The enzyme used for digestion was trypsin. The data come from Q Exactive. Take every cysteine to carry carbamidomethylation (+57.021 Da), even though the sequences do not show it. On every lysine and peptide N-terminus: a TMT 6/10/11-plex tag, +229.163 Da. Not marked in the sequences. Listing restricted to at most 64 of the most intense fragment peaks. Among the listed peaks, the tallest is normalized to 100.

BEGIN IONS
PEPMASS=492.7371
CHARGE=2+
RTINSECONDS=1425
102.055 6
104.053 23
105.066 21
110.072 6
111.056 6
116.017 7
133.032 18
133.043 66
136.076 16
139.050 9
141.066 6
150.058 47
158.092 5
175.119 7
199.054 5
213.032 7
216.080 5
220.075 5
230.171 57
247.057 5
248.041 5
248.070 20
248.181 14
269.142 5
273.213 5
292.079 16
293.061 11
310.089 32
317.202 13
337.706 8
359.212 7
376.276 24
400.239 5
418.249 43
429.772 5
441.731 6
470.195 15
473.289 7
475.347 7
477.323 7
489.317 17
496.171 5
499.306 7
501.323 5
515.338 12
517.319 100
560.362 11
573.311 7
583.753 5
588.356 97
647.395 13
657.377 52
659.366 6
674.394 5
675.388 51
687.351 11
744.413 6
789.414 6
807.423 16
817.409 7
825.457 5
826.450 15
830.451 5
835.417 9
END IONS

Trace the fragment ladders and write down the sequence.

The neutral mass is 983.460 Da for the 2+ precursor at m/z 492.7371.

b-ion ladder, read starting at the N-terminus, from a single proton (1.007):
b1 317.202: +316.195 = S with the terminal +229.16
b2 418.249: +101.047 = T
b3 517.319: +99.070 = V
b4 588.356: +71.037 = A
b5 675.388: +87.032 = S
b6 835.417: +160.029 = C(+57.02)
From the end of the b ladder to the whole peptide (MH+, less water): 131.04 = M

The spectrum is assigned to STVASCM, calculated mass 983.462 Da.

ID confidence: 0.99
Interpreted peaks:
- immonium M, 104.053
- immonium C(cam), 133.043
- y1, 150.058
- internal SC-CO, 220.075
- tag ion, 230.171
- internal SC, 248.070
- y2-H2O, 292.079
- y2, 310.089
- b1, 317.202
- b2-H2O, 400.239
- b2, 418.249
- b3-H2O, 499.306
- b3, 517.319
- a4, 560.362
- b4, 588.356
- a5, 647.395
- b5-H2O, 657.377
- b5, 675.388
- a6, 807.423
- b6-H2O, 817.409
- b6, 835.417